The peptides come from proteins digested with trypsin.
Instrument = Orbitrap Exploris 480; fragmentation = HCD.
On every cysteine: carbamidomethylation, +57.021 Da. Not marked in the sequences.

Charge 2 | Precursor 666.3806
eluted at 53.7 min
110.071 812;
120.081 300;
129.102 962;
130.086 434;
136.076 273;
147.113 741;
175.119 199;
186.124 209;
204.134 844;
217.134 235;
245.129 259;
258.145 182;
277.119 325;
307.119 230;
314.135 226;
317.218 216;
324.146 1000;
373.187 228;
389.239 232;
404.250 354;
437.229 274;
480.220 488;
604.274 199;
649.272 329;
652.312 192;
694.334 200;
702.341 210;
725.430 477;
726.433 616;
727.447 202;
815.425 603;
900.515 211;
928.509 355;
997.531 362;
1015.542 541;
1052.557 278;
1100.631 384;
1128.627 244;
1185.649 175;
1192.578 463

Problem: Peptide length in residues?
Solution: Peptide length = 12 residues.

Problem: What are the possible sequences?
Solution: ERVSETLISIGK
Confidence: high

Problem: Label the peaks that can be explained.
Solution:
129.102,y1-H2O
204.134,y2
147.113,y1
815.425,b7
1015.542,b9
130.086,y1-NH3
1100.631,a10
997.531,b9-H2O
928.509,b8
404.250,y4
1128.627,b10
317.218,y3
900.515,a8
702.341,b6
186.124,y2-H2O
258.145,internal SIG
1185.649,b11

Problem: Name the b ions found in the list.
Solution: b6, b7, b8, b9, b10 and b11.